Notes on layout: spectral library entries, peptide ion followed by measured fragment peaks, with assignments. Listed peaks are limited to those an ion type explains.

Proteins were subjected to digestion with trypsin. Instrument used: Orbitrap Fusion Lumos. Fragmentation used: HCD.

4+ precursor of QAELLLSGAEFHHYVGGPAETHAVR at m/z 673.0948
(110.071 5) [Imm-H]
(120.080 7) [Imm-F]
(136.076 13) [Imm-Y]
(175.119 6) [y1]
(200.103 6) [b2]
(283.143 15) [int GGPA]
(292.171 5) [y5^2]
(298.142 11) [int PAE]
(311.138 10) [b3-H2O]
(312.118 5) [b3-NH3]
(329.145 9) [b3]
(425.204 23) [b4-NH3]
(440.735 9) [y8^2]
(482.286 8) [y4]
(497.763 6) [y10^2]
(538.291 10) [b5-NH3]
(583.333 7) [y5]
(645.650 14) [y18^3]
(645.987 19) [y18^3+i]
(668.588 43) [precursor-H2O^4]
(668.842 100) [precursor-NH3^4]
(697.359 6) [y13^2]
(712.356 35) [y20^3]
(712.688 51) [y20^3+i]
(750.049 9) [y21^3]
(750.380 18) [y21^3+i]
(766.383 5) [y7-NH3]
(783.414 5) [y7]
(839.425 7) [y15^2]
(839.916 5) [b15-NH3^2]
(880.460 8) [y8]
(967.982 15) [y18^2]
(994.507 23) [y10]
(1002.489 5) [y19-H2O^2]
(1011.493 31) [y19^2]
(1068.039 7) [y20^2]
(1093.586 9) [y11]
Confidence in the match: almost certain, 99%

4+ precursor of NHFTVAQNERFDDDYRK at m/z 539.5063
(110.071 7) [Imm-H]
(120.080 6) [Imm-F]
(129.102 9) [y1-H2O]
(200.103 7) [int AQ]
(221.128 6) [int FT-CO]
(231.112 5) [int FT-H2O]
(233.643 30) [y3^2]
(235.084 31) [b2-NH3]
(249.123 5) [int FT]
(252.110 53) [b2]
(291.157 19) [y4^2]
(327.160 5) [b6-NH3^2]
(335.668 7) [b6^2]
(348.671 15) [y5^2]
(399.179 23) [b3]
(453.204 6) [y10^3]
(466.278 51) [y3]
(482.216 26) [b4-H2O]
(500.226 65) [b4]
(510.996 5) [y16^4]
(511.245 5) [y16^4+i]
(519.576 9) [y12^3]
(535.254 14) [precursor-NH3^4]
(535.500 22) [precursor-NH3^4+i]
(535.749 12) [precursor-NH3^4+2i]
(557.768 8) [y8^2]
(581.291 48) [b5-H2O]
(599.296 35) [b5]
(622.294 18) [y9^2]
(635.304 8) [y15^3]
(653.304 6) [b6-NH3]
(670.796 16) [y10-NH3^2]
(679.311 100) [y10^2]
(696.333 7) [y5]
(734.337 12) [y11-H2O^2]
(734.829 49) [y11-NH3^2]
(735.333 49) [y11-NH3^2+i]
(743.340 67) [y11^2]
(769.860 5) [y12-H2O^2]
(770.350 15) [y12-NH3^2]
(778.861 77) [y12^2]
(819.883 5) [y13-NH3^2]
(828.396 19) [y13^2]
(836.859 6) [b14-NH3^2]
Confidence in the match: almost certain, 99%